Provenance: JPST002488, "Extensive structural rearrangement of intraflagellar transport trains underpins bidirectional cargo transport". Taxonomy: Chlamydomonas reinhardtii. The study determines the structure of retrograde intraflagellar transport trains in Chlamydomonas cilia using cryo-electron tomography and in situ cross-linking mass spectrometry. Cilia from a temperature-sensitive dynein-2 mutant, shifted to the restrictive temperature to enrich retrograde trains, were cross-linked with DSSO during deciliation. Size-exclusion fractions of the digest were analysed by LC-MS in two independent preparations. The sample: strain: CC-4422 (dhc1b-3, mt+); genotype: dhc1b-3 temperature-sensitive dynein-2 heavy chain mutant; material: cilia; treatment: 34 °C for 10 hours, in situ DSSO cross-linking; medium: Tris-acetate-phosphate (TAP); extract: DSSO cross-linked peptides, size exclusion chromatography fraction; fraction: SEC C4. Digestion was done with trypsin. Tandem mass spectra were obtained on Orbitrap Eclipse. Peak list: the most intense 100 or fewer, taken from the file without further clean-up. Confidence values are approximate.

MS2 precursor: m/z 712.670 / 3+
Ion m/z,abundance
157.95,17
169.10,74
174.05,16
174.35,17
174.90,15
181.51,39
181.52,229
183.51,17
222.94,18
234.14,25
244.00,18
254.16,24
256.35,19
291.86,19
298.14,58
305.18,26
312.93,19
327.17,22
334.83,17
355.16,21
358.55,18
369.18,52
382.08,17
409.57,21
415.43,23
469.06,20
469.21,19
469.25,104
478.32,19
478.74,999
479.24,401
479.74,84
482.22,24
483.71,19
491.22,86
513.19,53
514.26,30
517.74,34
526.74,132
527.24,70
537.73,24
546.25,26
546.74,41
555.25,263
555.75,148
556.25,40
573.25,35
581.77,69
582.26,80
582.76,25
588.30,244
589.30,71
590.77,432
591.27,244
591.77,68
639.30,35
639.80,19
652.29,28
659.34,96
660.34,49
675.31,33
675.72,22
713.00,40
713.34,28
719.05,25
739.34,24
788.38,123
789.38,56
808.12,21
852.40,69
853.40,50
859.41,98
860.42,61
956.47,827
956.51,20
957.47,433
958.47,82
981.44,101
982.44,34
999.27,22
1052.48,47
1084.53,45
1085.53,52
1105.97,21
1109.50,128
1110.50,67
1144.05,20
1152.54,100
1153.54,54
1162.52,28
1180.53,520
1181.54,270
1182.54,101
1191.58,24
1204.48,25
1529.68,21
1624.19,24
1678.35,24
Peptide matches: {"RPSQPNGDEAGAPAEAPADASK": "secure, 99%"}
PTMs: none; Formula: C87H138N28O35; Calculated monoisotopic mass: 2134.9879 Da; From protein: Uncharacterized protein (CHLRE_12g486208v5, A0A2K3D2E8); Protein positions: 172-193; Protein's organism: Chlamydomonas reinhardtii
Explained peaks:
m/z 234.14: y2
m/z 305.18: y3
m/z 588.30: y6
m/z 659.34: y7
m/z 788.38: y8
m/z 859.41: y9
m/z 956.47: y10
m/z 478.74: y10++
m/z 514.26: y11++
m/z 1084.53: y12
m/z 254.16: b2
m/z 469.25: b4
m/z 852.40: b8
m/z 981.44: b9
m/z 491.22: b9++
m/z 1052.48: b10
m/z 526.74: b10++
m/z 1109.50: b11
m/z 555.25: b11++
m/z 1180.53: b12
m/z 590.77: b12++
m/z 639.30: b13++
m/z 739.34: b15++
m/z 482.22: b9-H2O++
m/z 517.74: b10-H2O++
m/z 546.25: b11-H2O++
m/z 546.74: b11-NH3++
m/z 1162.52: b12-H2O
m/z 581.77: b12-H2O++
m/z 582.26: b12-NH3++
m/z 1152.54: a12
m/z 169.10: internal AP
m/z 298.14: internal PAE
m/z 355.16: internal APAD
m/z 369.18: internal APAE
m/z 513.19: internal PNGDE
m/z 479.24: y10++ M+1
m/z 479.74: y10++ M+2
m/z 527.24: b10++ M+1
m/z 555.75: b11++ M+1
m/z 556.25: b11++ M+2
m/z 582.76: b12-NH3++ M+1
m/z 589.30: y6 M+1
m/z 591.27: b12++ M+1
m/z 591.77: b12++ M+2
m/z 639.80: b13++ M+1
m/z 660.34: y7 M+1
m/z 789.38: y8 M+1
m/z 853.40: b8 M+1
m/z 860.42: y9 M+1
m/z 957.47: y10 M+1
m/z 958.47: y10 M+2
m/z 982.44: b9 M+1
m/z 1085.53: y12 M+1
m/z 1110.50: b11 M+1
m/z 1153.54: a12 M+1
m/z 1181.54: b12 M+1
m/z 1182.54: b12 M+2